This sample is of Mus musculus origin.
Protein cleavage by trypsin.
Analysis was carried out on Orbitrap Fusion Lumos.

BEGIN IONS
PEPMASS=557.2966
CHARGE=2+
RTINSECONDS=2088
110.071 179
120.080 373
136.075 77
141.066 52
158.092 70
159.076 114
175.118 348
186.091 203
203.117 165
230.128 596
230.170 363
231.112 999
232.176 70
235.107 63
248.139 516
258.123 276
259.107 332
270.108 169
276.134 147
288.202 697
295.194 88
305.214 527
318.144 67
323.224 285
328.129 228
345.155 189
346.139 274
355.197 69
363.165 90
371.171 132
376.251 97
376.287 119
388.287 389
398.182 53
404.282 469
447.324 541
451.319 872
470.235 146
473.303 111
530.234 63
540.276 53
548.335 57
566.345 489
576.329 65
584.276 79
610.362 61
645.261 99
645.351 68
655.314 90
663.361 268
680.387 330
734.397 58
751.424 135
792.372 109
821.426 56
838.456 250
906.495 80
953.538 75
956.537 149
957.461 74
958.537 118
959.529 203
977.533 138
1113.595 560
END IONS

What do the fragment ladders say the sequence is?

The neutral mass is 1112.579 Da for the 2+ precursor at m/z 557.2966.

y ions: C-terminus first, starting mass water plus a proton (19.018):
y1 451.319: +432.301 = K(+304.21)
y2 566.345: +115.026 = D
y3 680.387: +114.042 = N
y4 751.424: +71.037 = A
y5 838.456: +87.032 = S
Remainder from the last y ion to MH+: 275.13 = a gap consistent with F + Q

Reading from the N-terminal end, the b series starts at a proton (1.007):
b2 276.134: +275.127 = a gap consistent with F + Q
b3 363.165: +87.031 = S

Result: <gap 275.127>SANDK[TMTpro], incomplete where a mass is shown.

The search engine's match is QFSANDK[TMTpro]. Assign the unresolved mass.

- QF: calculated 275.127, observed 275.127
Calculated mass 1112.579 Da; observed 1112.579 Da.

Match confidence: firm
What each peak is:
* 451.32 = y1
* 566.35 = y2
* 680.39 = y3
* 751.42 = y4
* 838.46 = y5
* 276.13 = b2
* 363.17 = b3
* 548.34 = y2-H2O
* 663.36 = y3-NH3
* 734.40 = y4-NH3
* 821.43 = y5-NH3
* 258.12 = b2-H2O
* 259.11 = b2-NH3
* 345.16 = b3-H2O
* 346.14 = b3-NH3
* 530.23 = b5-H2O
* 645.26 = b6-H2O
* 248.14 = a2
* 120.08 = immonium F
* 305.21 = whole tag